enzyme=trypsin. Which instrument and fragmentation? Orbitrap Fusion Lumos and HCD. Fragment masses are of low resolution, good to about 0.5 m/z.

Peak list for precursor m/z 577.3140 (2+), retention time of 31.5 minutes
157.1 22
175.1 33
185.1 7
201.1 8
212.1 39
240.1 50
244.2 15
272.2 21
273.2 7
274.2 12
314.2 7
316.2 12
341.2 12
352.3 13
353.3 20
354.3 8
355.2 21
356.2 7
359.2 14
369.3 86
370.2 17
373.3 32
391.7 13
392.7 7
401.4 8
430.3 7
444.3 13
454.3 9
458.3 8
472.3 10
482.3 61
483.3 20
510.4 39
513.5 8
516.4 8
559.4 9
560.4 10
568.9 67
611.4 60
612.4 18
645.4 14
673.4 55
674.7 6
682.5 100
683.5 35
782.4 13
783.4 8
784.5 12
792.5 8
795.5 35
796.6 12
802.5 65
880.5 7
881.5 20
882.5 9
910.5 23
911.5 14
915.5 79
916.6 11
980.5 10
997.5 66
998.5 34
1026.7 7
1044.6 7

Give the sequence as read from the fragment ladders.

Precursor m/z = 577.3140, charge = 2+, neutral mass = 1152.613 Da.

y series, C-terminal end first, starting from the mass of water plus a proton (19.018):
y1 175.1: +156.1 = R
y2 272.2: +97.1 = P
y3 369.3: +97.1 = P
y4 482.3: +113.0 = L/I
y5 611.4: +129.1 = E
y6 682.5: +71.1 = A
y7 795.5: +113.0 = L/I
y8 910.5: +115.0 = D
y9 997.5: +87.0 = S
What is left from the last y ion to MH+: 156.1 = a gap that may be R, or G + V (this step gives no order)

b series | from N-terminus | start H+ (1.007):
b? 157.1: +156.1 = a gap that may be R, or G + V (this step gives no order)
b? 244.2: +87.1 = S
b? 359.2: +115.0 = D
b? 472.3: +113.1 = L/I
b? 882.5: +410.2 = a gap (residues unknown)
From: last b ion; to: whole peptide (MH+ - H2O); difference: 253.1 = a gap that may be P + R (this step gives no order)

These singly charged ions give only part of the sequence: {156.1}SDLAELPPR. Any L could be I.

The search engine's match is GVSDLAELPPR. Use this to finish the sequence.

GV weighs 156.090, for the gap of 156.1.
Whole peptide: calculated 1152.614 Da, measured 1152.613.

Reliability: very strong, 99%
Explained peaks:
- b2, 157.1
- y1, 175.1
- b3, 244.2
- y2, 272.2
- b4-H2O, 341.2
- y3-NH3, 352.3
- b4, 359.2
- y3, 369.3
- y3 M+1, 370.2
- a5, 444.3
- b5-H2O, 454.3
- b5, 472.3
- y4, 482.3
- y4 M+1, 483.3
- y5, 611.4
- y5 M+1, 612.4
- y6, 682.5
- y6 M+1, 683.5
- y7, 795.5
- y7 M+1, 796.6
- b9, 882.5
- y8, 910.5
- y8 M+1, 911.5
- y9-NH3, 980.5
- y9, 997.5
- y9 M+1, 998.5